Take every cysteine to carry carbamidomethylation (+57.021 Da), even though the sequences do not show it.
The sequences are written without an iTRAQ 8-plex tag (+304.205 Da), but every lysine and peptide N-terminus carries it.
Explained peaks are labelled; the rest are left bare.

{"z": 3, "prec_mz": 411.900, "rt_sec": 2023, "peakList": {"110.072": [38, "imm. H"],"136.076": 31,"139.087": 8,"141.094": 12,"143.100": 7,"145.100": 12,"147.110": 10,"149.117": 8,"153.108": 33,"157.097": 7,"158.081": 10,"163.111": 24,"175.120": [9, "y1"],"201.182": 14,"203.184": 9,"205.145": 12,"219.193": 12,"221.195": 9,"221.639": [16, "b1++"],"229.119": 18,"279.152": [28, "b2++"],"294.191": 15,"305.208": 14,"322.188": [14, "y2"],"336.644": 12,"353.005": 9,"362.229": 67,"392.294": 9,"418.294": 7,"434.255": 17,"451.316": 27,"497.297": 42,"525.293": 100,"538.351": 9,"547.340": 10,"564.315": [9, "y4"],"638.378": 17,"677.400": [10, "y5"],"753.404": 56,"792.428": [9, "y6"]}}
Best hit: HDLIEFR (secure)
Modifications: only the fixed ones; Molecular formula: C49[13C]7H88N15[15N]O15; Monoisotopic mass: 1232.6820 Da; Share of listed intensity explained: 17%; Backbone bonds with an ion: 5 of 6

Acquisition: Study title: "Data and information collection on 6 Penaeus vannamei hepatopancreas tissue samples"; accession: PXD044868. Sample organism: Penaeus vannamei. Sample details: material: hepatopancreas; treatment: white spot syndrome virus infection; time: 12 h post infection. The protein sample was treated with trypsin for digestion. Analysis was carried out on Q Exactive HF.